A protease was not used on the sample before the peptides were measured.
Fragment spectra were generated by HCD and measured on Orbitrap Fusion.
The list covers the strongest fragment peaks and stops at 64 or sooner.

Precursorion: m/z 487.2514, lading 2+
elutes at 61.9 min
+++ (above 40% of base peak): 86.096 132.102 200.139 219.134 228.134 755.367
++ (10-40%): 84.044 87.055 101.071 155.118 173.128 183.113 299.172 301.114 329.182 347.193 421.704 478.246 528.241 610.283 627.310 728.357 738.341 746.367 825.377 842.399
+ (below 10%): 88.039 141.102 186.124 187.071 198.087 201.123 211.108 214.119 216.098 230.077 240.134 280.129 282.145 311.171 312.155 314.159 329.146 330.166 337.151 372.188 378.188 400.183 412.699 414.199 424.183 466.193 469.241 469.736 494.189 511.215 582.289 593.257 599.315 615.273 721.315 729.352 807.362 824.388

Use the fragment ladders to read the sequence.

Precursor m/z 487.2514, charge 2+, neutral mass 972.488 Da.

y-ion ladder, read starting at the C-terminus, from H2O plus a proton (19.018):
y1 132.102: +113.084 = L/I
y2 219.134: +87.032 = S
y3 347.193: +128.059 = Q
y(n) 746.367: +399.174 = unidentified residues
From the final y ion to the full peptide (MH+): 227.13 = tentatively A + R, or L/I + N, or Q + V, order unknown

b series | from N-terminus | start H+ (1.007):
b2 228.134: +227.127 = tentatively A + R, or L/I + N, or Q + V, order unknown
b3 299.172: +71.038 = A
b4 414.199: +115.027 = D
b5 528.241: +114.042 = N
b6 627.310: +99.069 = V
b7 755.367: +128.057 = Q
b8 842.399: +87.032 = S
MH+ minus water minus the last b ion: 113.09 = L/I

So far the sequence reads (227.127 Da)ADNVQSL, with masses in place of the unread parts. L stands for leucine or isoleucine, which have the same mass.

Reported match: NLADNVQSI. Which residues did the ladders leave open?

227.127 Da is NL, whose residues add up to 227.127.
The whole peptide comes to 972.488 Da, against 972.488 measured.

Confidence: firm
What each peak is:
84.044  immonium Q-NH3
86.096  immonium L/I
87.055  a1
88.039  immonium D
101.071  immonium Q
132.102  y1
186.124  internal NV-CO
187.071  internal AD
198.087  internal QS-H2O
200.139  a2
201.123  y2-H2O
211.108  b2-NH3
214.119  internal NV
216.098  internal QS
219.134  y2
228.134  b2
230.077  internal DN
282.145  b3-NH3
299.172  b3
301.114  internal ADN
329.146  internal DNV
329.182  y3-H2O
330.166  y3-NH3
347.193  y3
400.183  internal ADNV
414.199  b4
478.246  prec-H2O^2
511.215  b5-NH3
528.241  b5
599.315  a6
610.283  b6-NH3
627.310  b6
728.357  y7-H2O
738.341  b7-NH3
746.367  y7
755.367  b7
824.388  b8-H2O
825.377  b8-NH3
842.399  b8